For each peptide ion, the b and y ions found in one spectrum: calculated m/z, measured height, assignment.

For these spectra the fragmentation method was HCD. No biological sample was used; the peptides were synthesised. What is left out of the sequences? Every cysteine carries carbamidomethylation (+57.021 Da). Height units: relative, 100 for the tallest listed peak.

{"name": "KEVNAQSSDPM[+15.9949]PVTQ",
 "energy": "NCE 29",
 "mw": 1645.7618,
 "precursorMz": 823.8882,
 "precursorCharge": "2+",
 "data": [[147.076, 19, "y1"], [248.124, 100, "y2"], [258.145, 1, "b2"], [347.193, 1, "y3"], [357.213, 6, "b3"], [444.245, 77, "y4"], [471.256, 3, "b4"], [480.225, 3, "b9++"], [528.751, 9, "b10++"], [542.293, 8, "b5"], [591.281, 2, "y5"], [602.269, 10, "b11++"], [650.796, 4, "b12++"], [670.352, 13, "b6"], [688.333, 17, "y6"], [700.330, 5, "b13++"], [750.854, 5, "b14++"], [757.384, 5, "b7"], [803.360, 2, "y7"], [844.416, 5, "b8"], [959.443, 40, "b9"], [977.424, 2, "y9"], [1056.496, 2, "b10"], [1203.531, 35, "b11"], [1399.652, 2, "b13"]]}

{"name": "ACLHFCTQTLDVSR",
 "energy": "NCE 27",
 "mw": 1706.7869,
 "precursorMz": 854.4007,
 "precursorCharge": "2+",
 "data": [[175.119, 10, "y1"], [232.075, 22, "b2"], [262.151, 12, "y2"], [345.159, 9, "b3"], [361.219, 34, "y3"], [476.246, 12, "y4"], [482.218, 56, "b4"], [589.330, 3, "y5"], [629.286, 30, "b5"], [682.325, 100, "y11++"], [690.378, 12, "y6"], [738.867, 45, "y12++"], [789.317, 14, "b6"], [818.437, 9, "y7"], [818.882, 13, "y13++"], [890.365, 7, "b7"], [919.484, 24, "y8"], [1018.423, 6, "b8"], [1079.515, 76, "y9"], [1119.471, 3, "b9"], [1226.583, 83, "y10"], [1232.555, 6, "b10"], [1347.582, 16, "b11"], [1363.642, 19, "y11"], [1446.650, 3, "b12"], [1476.726, 2, "y12"]]}

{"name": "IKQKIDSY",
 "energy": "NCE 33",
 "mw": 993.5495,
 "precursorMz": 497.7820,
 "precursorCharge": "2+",
 "data": [[182.081, 80, "y1"], [242.186, 31, "b2"], [269.113, 39, "y2"], [370.245, 47, "b3"], [384.140, 6, "y3"], [407.245, 5, "b7++"], [441.240, 100, "y7++"], [498.340, 7, "b4"], [611.424, 7, "b5"], [625.319, 37, "y5"], [726.451, 12, "b6"], [753.378, 86, "y6"], [813.483, 13, "b7"], [881.473, 60, "y7"]]}

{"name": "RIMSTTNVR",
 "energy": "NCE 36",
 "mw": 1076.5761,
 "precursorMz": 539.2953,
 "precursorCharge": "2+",
 "data": [[175.119, 100, "y1"], [274.187, 6, "y2"], [401.233, 10, "b3"], [488.265, 11, "b4"], [489.278, 4, "y4"], [589.313, 19, "b5"], [590.326, 10, "y5"], [677.358, 34, "y6"], [690.360, 28, "b6"], [804.403, 77, "b7"], [808.398, 90, "y7"], [903.472, 33, "b8"], [921.482, 64, "y8"]]}

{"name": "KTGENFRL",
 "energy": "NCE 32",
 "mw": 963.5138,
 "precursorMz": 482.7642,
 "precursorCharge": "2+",
 "data": [[230.150, 2, "b2"], [288.203, 1, "y2"], [417.217, 5, "b7++"], [435.271, 3, "y3"], [549.314, 10, "y4"], [678.357, 3, "y5"], [735.378, 62, "y6"], [836.426, 100, "y7"]]}

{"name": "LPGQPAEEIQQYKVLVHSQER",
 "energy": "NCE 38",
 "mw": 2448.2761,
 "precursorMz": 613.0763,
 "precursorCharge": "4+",
 "data": [[175.119, 64, "y1"], [211.144, 24, "b2"], [268.166, 15, "b3"], [304.162, 8, "y2"], [328.659, 32, "y5++"], [378.193, 7, "y6++"], [396.224, 25, "b4"], [432.220, 14, "y3"], [434.735, 6, "y7++"], [484.270, 11, "y8++"], [519.252, 100, "y4"], [548.317, 11, "y9++"], [564.314, 7, "b6"], [629.849, 11, "y10++"], [656.311, 97, "y5"], [685.360, 32, "y17+++"], [693.357, 6, "b7"], [693.878, 6, "y11++"], [755.379, 61, "y6"], [757.907, 11, "y12++"], [814.449, 12, "y13++"], [822.399, 20, "b8"], [868.464, 74, "y7"], [878.971, 7, "y14++"], [935.483, 10, "b9"], [943.492, 9, "y15++"], [967.532, 53, "y8"], [979.010, 12, "y16++"], [1027.537, 12, "y17++"], [1063.542, 4, "b10"], [1095.627, 24, "y9"], [1258.690, 24, "y10"], [1386.749, 9, "y11"], [1514.807, 5, "y12"]]}

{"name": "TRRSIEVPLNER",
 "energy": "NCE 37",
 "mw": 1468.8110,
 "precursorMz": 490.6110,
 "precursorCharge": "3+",
 "data": [[175.119, 33, "y1"], [207.632, 7, "b3++"], [251.148, 7, "b4++"], [304.162, 3, "y2"], [307.690, 3, "b5++"], [314.674, 27, "y5++"], [372.212, 67, "b6++"], [418.204, 18, "y3"], [421.746, 29, "b7++"], [470.272, 12, "b8++"], [485.272, 5, "y8++"], [526.814, 13, "b9++"], [531.289, 26, "y4"], [583.836, 19, "b10++"], [606.838, 3, "y10++"], [628.341, 100, "y5"], [648.357, 10, "b11++"], [727.410, 29, "y6"], [743.416, 4, "b6"], [842.484, 2, "b7"], [856.452, 4, "y7"], [969.536, 3, "y8"], [1056.568, 2, "y9"]]}

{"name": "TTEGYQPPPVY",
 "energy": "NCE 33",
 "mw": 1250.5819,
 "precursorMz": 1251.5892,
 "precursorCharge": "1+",
 "data": [[281.150, 2, "y2"], [378.202, 12, "y3"], [389.167, 1, "b4"], [475.255, 60, "y4"], [552.230, 1, "b5"], [572.308, 100, "y5"], [680.289, 1, "b6"], [777.341, 2, "b7"], [874.394, 1, "b8"]]}

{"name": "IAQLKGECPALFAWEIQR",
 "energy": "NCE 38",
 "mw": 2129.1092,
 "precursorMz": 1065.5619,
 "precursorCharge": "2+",
 "data": [[175.119, 36, "y1"], [185.128, 33, "b2"], [303.178, 11, "y2"], [313.187, 100, "b3"], [416.262, 23, "y3"], [426.271, 9, "b4"], [545.304, 14, "y4"], [611.388, 6, "b6"], [731.383, 16, "y5"], [740.430, 3, "b7"], [802.421, 21, "y6"], [852.930, 5, "y14++"], [949.489, 24, "y7"], [1062.573, 12, "y8"], [1133.610, 10, "y9"], [1230.663, 64, "y10"], [1390.694, 39, "y11"], [1519.736, 11, "y12"], [1576.758, 64, "y13"], [1704.853, 21, "y14"], [1817.937, 3, "y15"]]}